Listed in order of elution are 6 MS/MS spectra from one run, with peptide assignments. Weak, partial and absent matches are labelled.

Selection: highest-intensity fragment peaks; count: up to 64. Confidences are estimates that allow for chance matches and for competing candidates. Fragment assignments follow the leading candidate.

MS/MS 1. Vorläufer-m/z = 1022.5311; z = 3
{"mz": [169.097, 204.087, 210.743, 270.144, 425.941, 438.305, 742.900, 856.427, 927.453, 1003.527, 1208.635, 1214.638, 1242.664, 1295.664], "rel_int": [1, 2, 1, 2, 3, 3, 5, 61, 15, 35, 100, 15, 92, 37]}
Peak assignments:
169.097,int(PA)
270.144,int(PAT)
856.427,y9
927.453,y10
1003.527,b10
1208.635,y13
1242.664,b13
1295.664,y14
Proposed sequence: RPPVQPAGEAPAAPATSTASPALAPAAGAGQER
Probability: 0.60
Competing matches: none of these, 0.40
Measured neutral mass: 3064.571 Da

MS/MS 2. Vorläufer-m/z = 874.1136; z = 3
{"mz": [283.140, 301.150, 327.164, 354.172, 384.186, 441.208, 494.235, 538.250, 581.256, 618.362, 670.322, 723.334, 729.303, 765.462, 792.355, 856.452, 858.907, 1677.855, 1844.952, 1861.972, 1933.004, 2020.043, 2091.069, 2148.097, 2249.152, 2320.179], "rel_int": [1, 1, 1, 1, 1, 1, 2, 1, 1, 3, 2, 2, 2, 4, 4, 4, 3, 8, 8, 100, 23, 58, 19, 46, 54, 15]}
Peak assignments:
283.140,b4-H2O
301.150,b4
327.164,int(ASAP)
354.172,b5-H2O
618.362,y12 2+
765.462,y7
1844.952,y18-NH3
1861.972,y18
1933.004,y19
2020.043,y20
2091.069,y21
2148.097,y22
2249.152,y23
2320.179,y24
Proposed sequence: AAGTATGASAPSPSEEGVGTRPPSLPVR
Probability: 0.90
Error: -2.4 ppm
Explained intensity: 91%
Protein's organism: Chlamydomonas reinhardtii
Measured neutral mass: 2619.319 Da

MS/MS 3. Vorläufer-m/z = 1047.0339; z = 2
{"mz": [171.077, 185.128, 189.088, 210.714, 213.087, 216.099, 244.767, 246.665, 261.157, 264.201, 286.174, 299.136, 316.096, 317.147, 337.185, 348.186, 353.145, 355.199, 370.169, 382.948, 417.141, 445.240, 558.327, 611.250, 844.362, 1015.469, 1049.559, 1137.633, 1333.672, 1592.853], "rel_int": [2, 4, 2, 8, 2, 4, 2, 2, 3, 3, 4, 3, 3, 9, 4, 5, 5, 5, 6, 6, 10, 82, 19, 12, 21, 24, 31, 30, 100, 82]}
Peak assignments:
185.128,b2
261.157,y2
286.174,b3
299.136,int(PSN)
317.147,int(TSQ)
348.186,y3
355.199,b4-H2O
445.240,y4
558.327,y5
1049.559,y10
Proposed sequence: LATSQPDLSMATGYVIPSNK
Probability: 0.90
Error: +1.0 ppm
Explained intensity: 34%
Protein's organism: Chlamydomonas reinhardtii
Measured neutral mass: 2092.053 Da

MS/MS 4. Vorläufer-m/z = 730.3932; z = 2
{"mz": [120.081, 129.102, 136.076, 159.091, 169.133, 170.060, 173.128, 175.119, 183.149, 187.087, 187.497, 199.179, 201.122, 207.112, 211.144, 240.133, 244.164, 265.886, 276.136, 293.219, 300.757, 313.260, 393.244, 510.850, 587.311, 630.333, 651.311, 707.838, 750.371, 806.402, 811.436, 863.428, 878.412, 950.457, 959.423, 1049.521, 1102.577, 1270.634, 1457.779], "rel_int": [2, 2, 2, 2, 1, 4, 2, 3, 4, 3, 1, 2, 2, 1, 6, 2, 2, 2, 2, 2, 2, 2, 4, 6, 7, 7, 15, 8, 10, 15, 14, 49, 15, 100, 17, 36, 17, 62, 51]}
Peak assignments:
136.076,immonium Y
173.128,a2
175.119,y1
183.149,int(LP-CO)
201.122,b2
211.144,int(LP)
393.244,b4-H2O
630.333,y11 2+
806.402,y6
863.428,y7
950.457,y8
1049.521,y9
Proposed sequence: SLPLVSGPEELYR
Probability: 0.99
Error: +0.0 ppm
Explained intensity: 47%
Protein's organism: Chlamydomonas reinhardtii
Measured neutral mass: 1458.772 Da

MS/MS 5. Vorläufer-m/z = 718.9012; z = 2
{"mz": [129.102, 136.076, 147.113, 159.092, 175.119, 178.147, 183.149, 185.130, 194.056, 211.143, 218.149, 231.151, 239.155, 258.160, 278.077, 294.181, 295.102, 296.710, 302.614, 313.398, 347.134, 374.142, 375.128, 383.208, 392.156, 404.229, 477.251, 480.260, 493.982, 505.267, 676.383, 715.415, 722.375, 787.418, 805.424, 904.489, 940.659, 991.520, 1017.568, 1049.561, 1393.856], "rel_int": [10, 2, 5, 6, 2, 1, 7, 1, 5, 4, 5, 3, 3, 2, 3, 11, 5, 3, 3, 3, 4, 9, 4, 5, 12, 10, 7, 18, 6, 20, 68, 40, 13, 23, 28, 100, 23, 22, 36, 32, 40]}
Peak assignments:
129.102,y1-H2O
147.113,y1
159.092,immonium W
218.149,y2
258.160,b2-H2O
404.229,y3
715.415,y6
722.375,b6
991.520,y8
Proposed sequence: KFLGFEPITWAK
Probability: 0.90
Error: +1.0 ppm
Explained intensity: 19%
Protein's organism: Chlamydomonas reinhardtii
Measured neutral mass: 1435.788 Da

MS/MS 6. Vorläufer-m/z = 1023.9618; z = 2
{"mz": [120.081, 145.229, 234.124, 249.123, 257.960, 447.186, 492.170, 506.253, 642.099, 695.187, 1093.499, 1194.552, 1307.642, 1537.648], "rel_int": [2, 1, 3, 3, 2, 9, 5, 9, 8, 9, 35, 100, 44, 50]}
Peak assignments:
120.081,immonium F
249.123,b2
492.170,int(NFDD)
506.253,y4
1093.499,y9
1194.552,y10
1307.642,y11
Proposed sequence: FTNFDDITTEIEDETTR
Probability: 0.90
Error: +1.2 ppm
Explained intensity: 71%
Protein's organism: Chlamydomonas reinhardtii
Measured neutral mass: 2045.909 Da

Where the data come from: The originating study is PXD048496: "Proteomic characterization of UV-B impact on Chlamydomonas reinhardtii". Sample organism: Chlamydomonas reinhardtii. Sample details: material: cells, membrane-enriched pellet; treatment: UV-B; time: 16 h; medium: High Salt Medium. The digesting enzyme was trypsin. Source instrument: Q Exactive HF.